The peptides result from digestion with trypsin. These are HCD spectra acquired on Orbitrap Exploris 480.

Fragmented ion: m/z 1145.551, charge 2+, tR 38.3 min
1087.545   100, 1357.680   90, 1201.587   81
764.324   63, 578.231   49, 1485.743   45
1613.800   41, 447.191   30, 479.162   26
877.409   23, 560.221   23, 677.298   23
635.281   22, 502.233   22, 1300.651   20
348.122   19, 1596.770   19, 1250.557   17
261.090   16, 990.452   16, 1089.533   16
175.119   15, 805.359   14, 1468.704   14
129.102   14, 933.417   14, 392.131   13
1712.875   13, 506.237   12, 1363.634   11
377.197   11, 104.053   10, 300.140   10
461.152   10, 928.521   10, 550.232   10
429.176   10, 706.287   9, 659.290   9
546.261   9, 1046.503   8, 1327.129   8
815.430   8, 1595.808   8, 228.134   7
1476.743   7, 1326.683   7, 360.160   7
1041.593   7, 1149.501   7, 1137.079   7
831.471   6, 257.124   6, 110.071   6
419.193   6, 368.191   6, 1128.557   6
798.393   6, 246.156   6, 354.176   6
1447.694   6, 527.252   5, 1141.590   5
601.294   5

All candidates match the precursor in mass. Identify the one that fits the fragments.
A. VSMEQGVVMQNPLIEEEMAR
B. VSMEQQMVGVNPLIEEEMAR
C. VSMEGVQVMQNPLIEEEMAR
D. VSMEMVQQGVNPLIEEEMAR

Candidate D. Tally of matched b and y ions: 11 for A, 15 for B, 11 for C and 20 for D.

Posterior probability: 99%
Fragment annotation: 1087.545 y(9); 1357.680 y(12); 1201.587 y(10); 764.324 y(6); 578.231 b(5); 1485.743 y(13); 1613.800 y(14); 447.191 b(4); 479.162 SMEM internal; 877.409 y(7); 560.221 b(5)-H2O; 677.298 b(6); 635.281 y(5); 1300.651 y(11); 348.122 SME internal; 1596.770 y(14)-NH3; 261.090 ME internal; 175.119 y(1); 805.359 b(7); 1468.704 y(13)-NH3; 933.417 b(8); 392.131 MEM internal; 1712.875 y(15); 506.237 y(4); 377.197 y(3); 104.053 M immonium; 300.140 b(3)-H2O; 550.232 a(5); 429.176 b(4)-H2O; 659.290 b(6)-H2O; 228.134 VQ internal; 360.160 EMV internal; 257.124 QQ internal; 419.193 a(4); 368.191 GVNP internal; 798.393 y(14)-H2O++; 246.156 y(2); 601.294 y(10)++